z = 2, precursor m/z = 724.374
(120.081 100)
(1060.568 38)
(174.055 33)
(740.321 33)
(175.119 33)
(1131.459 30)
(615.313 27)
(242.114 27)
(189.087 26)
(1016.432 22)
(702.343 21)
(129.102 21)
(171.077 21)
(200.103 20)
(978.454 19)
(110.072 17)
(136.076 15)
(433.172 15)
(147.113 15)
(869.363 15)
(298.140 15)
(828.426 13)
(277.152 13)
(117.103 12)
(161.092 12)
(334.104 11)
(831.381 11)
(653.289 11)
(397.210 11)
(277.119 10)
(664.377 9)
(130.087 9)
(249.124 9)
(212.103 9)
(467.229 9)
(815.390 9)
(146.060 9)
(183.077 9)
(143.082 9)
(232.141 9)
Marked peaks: imm(F) 120.081, y1-H2O 129.102, y1-NH3 130.087, y1 147.113, a2 161.092, b2-H2O 171.077, b2 189.087, b3-H2O 242.114, int(PEA) 298.140, int(PEAV) 397.210, b5-H2O 467.229, int(PEAVFA) 615.313, y6 664.377, y10 1060.568
Potential peptides:
1) STAQPEAVFAAEVK - 0.85
2) other - 0.15
PTMs: none
Theoretical neutral mass: 1446.7355 Da
Share of listed intensity explained: 45%
Protein match: rRNA 2'-O-methyltransferase fibrillarin (LOC118276839, A0A2H1V073)
Protein positions: 271-284
Measured neutral mass: 1446.733 Da
Stretches of unproven order: S1-T2, A3-Q4, P5-V8, F9-V13

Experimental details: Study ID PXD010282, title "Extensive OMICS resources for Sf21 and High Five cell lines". Organisms in this study: Spodoptera frugiperda and Trichoplusia ni. Conditions of this sample: strain: Sf21; material: cells; extract: tryptic peptides, high pH reversed-phase prefractionated; method: MaxQuant Andromeda peak list, HCD FTMS. Enzymatic digestion was performed using trypsin. Fragments with a clear isotope pattern were recalculated as singly charged ions.